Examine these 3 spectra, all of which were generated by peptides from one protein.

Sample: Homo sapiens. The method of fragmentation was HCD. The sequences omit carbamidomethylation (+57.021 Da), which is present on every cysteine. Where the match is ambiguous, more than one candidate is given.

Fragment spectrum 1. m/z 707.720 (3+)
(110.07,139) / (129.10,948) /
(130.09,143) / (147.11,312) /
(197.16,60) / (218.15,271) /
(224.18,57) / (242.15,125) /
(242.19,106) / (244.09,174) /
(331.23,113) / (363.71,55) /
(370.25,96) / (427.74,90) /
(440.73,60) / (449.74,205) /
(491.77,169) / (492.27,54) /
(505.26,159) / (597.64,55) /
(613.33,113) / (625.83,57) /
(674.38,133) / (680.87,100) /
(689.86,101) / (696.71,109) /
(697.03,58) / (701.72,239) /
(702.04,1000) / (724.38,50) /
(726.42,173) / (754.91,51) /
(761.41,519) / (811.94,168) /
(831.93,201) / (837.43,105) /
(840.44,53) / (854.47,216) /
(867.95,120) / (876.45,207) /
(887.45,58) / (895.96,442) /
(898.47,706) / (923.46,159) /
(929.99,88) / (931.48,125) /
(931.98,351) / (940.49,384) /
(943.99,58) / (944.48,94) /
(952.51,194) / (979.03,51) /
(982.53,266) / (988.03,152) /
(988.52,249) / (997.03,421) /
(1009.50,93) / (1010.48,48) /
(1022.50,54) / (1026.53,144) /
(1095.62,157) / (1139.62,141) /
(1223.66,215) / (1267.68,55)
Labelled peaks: {"immonium H": 110.07, "y1-H2O": 129.10, "y1-NH3": 130.09, "y1": 147.11, "y2": 218.15, "b2-H2O": 224.18, "int(LQ)": 242.15, "b2": 242.19, "int(EN)": 244.09, "y3": 331.23, "b6++": 363.71, "b3": 370.25, "b7++": 427.74, "y8-H2O++": 440.73, "y8++": 449.74, "b8++": 491.77, "y9-NH3++": 505.26, "b5": 613.33, "y11-NH3++": 625.83, "y6": 674.38, "b11++": 680.87, "y12-NH3++": 689.86, "prec-H2O+++": 701.72, "prec-NH3+++": 702.04, "b12++": 724.38, "b6": 726.42, "y13++": 754.91, "y7": 761.41, "y14++": 811.94, "b14++": 831.93, "b7-NH3": 837.43, "b7": 854.47, "y15-NH3++": 867.95, "y15++": 876.45, "b15-NH3++": 887.45, "b15++": 895.96, "y8": 898.47, "y16-H2O++": 931.48, "y16-NH3++": 931.98, "y16++": 940.49, "b16-NH3++": 943.99, "b16-NH3++ M+1": 944.48, "b16++": 952.51, "b17-H2O++": 979.03, "b8": 982.53, "b17++": 988.03, "y17-NH3++": 988.52, "y17++": 997.03, "y9-NH3": 1009.50, "y9": 1026.53, "b9": 1095.62, "y10": 1139.62, "b10": 1223.66, "y11": 1267.68}
Leading candidate: KLQENLQQLQHSTNQLAK [near certain]

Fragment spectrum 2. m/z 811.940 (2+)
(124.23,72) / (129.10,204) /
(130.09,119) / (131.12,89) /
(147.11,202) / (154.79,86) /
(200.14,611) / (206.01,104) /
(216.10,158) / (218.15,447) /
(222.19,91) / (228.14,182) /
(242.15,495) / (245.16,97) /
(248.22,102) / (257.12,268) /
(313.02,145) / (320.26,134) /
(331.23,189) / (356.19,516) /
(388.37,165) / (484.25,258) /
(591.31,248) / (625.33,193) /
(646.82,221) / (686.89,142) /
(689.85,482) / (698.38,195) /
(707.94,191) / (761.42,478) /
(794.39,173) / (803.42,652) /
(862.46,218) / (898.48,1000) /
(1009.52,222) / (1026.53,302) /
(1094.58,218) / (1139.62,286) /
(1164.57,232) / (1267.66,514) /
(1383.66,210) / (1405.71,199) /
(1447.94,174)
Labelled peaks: {"y1-H2O": 129.10, "y1-NH3": 130.09, "y1": 147.11, "a2": 200.14, "int(TN)": 216.10, "y2": 218.15, "b2": 228.14, "int(LQ)": 242.15, "int(QQ)": 257.12, "y3": 331.23, "b3": 356.19, "b4": 484.25, "y11-H2O++": 625.33, "b11++": 646.82, "y12-NH3++": 689.85, "y12++": 698.38, "y7": 761.42, "prec-NH3++": 803.42, "b7": 862.46, "y8": 898.48, "y9-NH3": 1009.52, "y9": 1026.53, "y10": 1139.62, "b10": 1164.57, "y11": 1267.66, "b12": 1405.71}
Leading candidate: NLQQLQHSTNQLAK [very likely]

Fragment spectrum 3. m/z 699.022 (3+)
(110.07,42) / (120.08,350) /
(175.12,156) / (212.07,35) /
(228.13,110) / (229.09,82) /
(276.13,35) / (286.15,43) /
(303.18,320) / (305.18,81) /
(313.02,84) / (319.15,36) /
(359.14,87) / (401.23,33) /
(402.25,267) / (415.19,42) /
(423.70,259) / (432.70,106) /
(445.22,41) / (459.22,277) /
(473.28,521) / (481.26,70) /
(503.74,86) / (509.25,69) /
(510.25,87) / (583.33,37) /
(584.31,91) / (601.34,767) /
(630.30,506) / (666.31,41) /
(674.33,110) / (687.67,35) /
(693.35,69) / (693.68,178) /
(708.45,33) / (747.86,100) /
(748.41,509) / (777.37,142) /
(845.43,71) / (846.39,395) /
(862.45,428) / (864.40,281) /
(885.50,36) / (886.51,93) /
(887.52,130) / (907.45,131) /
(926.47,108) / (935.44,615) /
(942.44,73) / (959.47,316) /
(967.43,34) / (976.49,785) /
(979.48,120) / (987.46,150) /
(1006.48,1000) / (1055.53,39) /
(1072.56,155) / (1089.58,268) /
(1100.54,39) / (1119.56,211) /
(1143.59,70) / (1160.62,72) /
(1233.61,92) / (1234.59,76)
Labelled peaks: {"immonium F": 120.08, "y1": 175.12, "int(LN)": 228.13, "int(NN)": 229.09, "int(FQ)": 276.13, "y2-NH3": 286.15, "y2": 303.18, "b3": 401.23, "y3": 402.25, "b7-H2O++": 423.70, "b7++": 432.70, "b8-H2O++": 459.22, "y4": 473.28, "b9++": 503.74, "y5-NH3": 584.31, "y5": 601.34, "b5": 630.30, "b12++": 674.33, "prec-NH3+++": 693.35, "b13++": 747.86, "y6": 748.41, "b6": 777.37, "y7-NH3": 845.43, "b7-H2O": 846.39, "y7": 862.45, "b7": 864.40, "a8": 907.45, "b8": 935.44, "y8-NH3": 959.47, "y8": 976.49, "b9": 1006.48, "y9-NH3": 1072.56, "y9": 1089.58, "b10": 1119.56, "y10-NH3": 1143.59, "y10": 1160.62, "b11": 1233.61}
Leading candidate: RLMNDFSAALNNFQAVQR [near certain]

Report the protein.
Syntaxin-12 (STX12, Q86Y82).

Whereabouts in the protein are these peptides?
KLQENLQQLQHSTNQLAK (58-75), NLQQLQHSTNQLAK (62-75), RLMNDFSAALNNFQAVQR (105-122).

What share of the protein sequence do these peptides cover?
Of 276 residues, they cover 36 (13%).